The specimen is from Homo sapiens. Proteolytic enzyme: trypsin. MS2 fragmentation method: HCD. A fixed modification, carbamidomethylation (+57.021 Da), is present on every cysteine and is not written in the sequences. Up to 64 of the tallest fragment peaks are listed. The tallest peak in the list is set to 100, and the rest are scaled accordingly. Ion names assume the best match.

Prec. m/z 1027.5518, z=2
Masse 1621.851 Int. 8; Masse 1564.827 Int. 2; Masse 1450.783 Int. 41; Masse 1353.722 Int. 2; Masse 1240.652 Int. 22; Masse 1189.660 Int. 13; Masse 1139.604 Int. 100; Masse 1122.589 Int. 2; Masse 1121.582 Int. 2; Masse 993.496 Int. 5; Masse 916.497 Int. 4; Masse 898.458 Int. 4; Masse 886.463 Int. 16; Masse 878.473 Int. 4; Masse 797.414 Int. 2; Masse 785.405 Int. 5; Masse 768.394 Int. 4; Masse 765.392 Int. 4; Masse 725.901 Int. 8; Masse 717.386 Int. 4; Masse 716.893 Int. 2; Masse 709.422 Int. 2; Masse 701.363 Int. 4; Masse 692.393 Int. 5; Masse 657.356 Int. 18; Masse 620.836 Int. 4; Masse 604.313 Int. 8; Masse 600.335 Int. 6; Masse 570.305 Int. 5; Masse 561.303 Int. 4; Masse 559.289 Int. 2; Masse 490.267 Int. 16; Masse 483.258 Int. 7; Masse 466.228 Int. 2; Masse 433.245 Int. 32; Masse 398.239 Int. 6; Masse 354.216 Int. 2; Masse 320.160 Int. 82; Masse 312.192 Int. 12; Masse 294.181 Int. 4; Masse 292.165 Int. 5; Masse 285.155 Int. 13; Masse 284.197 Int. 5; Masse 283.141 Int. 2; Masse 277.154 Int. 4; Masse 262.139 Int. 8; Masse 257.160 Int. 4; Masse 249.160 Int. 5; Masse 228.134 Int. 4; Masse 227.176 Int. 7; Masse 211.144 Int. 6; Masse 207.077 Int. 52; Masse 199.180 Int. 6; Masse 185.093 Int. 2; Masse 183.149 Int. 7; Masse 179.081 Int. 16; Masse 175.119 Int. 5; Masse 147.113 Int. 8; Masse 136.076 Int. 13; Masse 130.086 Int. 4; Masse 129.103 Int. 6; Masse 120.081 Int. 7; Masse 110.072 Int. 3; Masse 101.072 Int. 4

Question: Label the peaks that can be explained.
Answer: 147.113 y1; 262.139 y2; 600.335 y5; 657.356 y6; 785.405 y7; 886.463 y8; 1139.604 y11; 570.305 y11++; 1240.652 y12; 620.836 y12++; 1353.722 y13; 1450.783 y14; 725.901 y14++; 1564.827 y15; 1621.851 y16; 207.077 b1; 320.160 b2; 433.245 b3; 490.267 b4; 604.313 b5; 701.363 b6; 129.103 y1-H2O; 130.086 y1-NH3; 768.394 y7-NH3; 1121.582 y11-H2O; 1122.589 y11-NH3; 561.303 y11-H2O++; 716.893 y14-H2O++; 717.386 y14-NH3++; 797.414 b7-NH3; 898.458 b8-NH3; 179.081 a1; 292.165 a2; 183.149 internal-PL-CO; 199.180 internal-IL-CO; 211.144 internal-PL; 227.176 internal-IL; 283.141 internal-QGP; 284.197 internal-ILG; 285.155 internal-LGN; 294.181 internal-PLT-H2O; 312.192 internal-PLT; 398.239 internal-ILGN; 483.258 internal-PGVTQ; 101.072 imm Q; 136.076 imm Y

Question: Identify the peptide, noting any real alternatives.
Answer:
* [Carbamyl]-YILGNPLTPGVTQGPQIDK | very strong

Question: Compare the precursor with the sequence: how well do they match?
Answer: A theoretical m/z of 1027.5495 puts the error at +2.3 ppm.

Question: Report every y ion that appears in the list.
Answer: y1, y2, y5, y6, y7, y8, y11, y12, y13, y14, y15 and y16.

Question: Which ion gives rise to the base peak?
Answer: The ion at m/z 1139.604 is y11, corresponding to the last 11 residues (PGVTQGPQIDK), charge 1+.

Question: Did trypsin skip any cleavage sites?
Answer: No site was missed.